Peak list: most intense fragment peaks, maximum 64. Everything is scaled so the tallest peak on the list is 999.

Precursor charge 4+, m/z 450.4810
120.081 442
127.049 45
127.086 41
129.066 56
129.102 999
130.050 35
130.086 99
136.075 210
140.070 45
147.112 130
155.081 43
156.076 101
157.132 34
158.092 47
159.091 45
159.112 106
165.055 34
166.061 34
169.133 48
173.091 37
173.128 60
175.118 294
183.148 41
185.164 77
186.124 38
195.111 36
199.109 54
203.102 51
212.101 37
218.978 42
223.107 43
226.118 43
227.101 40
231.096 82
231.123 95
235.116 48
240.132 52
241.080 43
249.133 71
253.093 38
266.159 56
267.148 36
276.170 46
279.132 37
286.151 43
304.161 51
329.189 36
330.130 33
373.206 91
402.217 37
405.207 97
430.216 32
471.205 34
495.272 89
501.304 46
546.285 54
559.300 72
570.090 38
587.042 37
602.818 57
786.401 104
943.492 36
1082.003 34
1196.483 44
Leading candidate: KHAEESGASVTRELER, probability 0.99
Molecular formula: C73H123N25O28 | Error: -1.1 ppm | Share of listed intensity explained: 21% | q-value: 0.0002 | Stretches of unproven order: K1-H2, A3-E5, G7-A8, S9-V10, T11-R12, E13-L14
Annotated peaks: 175.118 (y1+) | 304.161 (y2+) | 546.285 (y4+) | 402.217 (y6++) | 495.272 (y8++) | 559.300 (y10++) | 373.206 (y10+++) | 602.818 (y11++) | 266.159 (b2+) | 158.092 (y1-NH3+) | 286.151 (y2-H2O+) | 786.401 (y6-NH3+) | 249.133 (b2-NH3+) | 330.130 (internal-AEE)

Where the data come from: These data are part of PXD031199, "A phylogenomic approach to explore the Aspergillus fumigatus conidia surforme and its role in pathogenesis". Recorded for this sample: material: conidial surface peptides (trypsin shaving); medium: potato dextrose agar. The digest was prepared with trypsin. What were the spectra measured on? Q Exactive HF.